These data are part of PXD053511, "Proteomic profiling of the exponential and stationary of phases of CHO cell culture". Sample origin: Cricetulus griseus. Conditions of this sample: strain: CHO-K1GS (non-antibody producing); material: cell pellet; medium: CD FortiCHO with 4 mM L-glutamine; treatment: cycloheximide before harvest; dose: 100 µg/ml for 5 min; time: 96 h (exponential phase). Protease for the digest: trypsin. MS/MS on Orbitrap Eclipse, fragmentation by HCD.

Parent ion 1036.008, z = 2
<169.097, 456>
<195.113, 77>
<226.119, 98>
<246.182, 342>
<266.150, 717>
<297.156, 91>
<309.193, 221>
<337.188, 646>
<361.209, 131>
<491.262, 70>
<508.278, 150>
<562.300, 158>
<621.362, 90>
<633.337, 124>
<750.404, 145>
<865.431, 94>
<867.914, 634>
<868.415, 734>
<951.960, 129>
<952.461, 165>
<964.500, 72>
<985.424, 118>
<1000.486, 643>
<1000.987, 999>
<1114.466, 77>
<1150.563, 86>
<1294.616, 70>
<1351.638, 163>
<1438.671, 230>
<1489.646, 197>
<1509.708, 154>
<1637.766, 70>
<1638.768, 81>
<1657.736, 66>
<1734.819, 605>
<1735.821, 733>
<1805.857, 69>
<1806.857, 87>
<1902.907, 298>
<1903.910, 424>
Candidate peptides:
  APPAPGAASGGSGEVDELFDVK: high, 99%
Chemical formula: C90H139N23O33
Calculated monoisotopic mass: 2069.9906 Da
Explained intensity: 96%
Measured neutral mass: 2070.001 Da
Residues whose order the peaks leave open: G11-S12, G13-E14, V21-K22
Ion assignments: 169.097 [b2] | 195.113 [int. PP] | 226.119 [int. APG] | 246.182 [y2] | 266.150 [b3] | 297.156 [int. APGA] | 309.193 [a4] | 337.188 [b4] | 361.209 [y3] | 491.262 [b6] | 508.278 [y4] | 562.300 [b7] | 621.362 [y5] | 633.337 [b8] | 750.404 [y6] | 865.431 [y7] | 867.914 [y18^2+] | 868.415 [y18^2+ isotope] | 951.960 [y20^2+] | 952.461 [y20^2+ isotope] | 964.500 [y8] | 1000.486 [y21^2+] | 1000.987 [y21^2+ isotope] | 1150.563 [y10] | 1294.616 [y12] | 1351.638 [y13] | 1438.671 [y14] | 1509.708 [y15] | 1637.766 [y17] | 1638.768 [y17 isotope] | 1734.819 [y18] | 1735.821 [y18 isotope] | 1805.857 [y19] | 1806.857 [y19 isotope] | 1902.907 [y20] | 1903.910 [y20 isotope]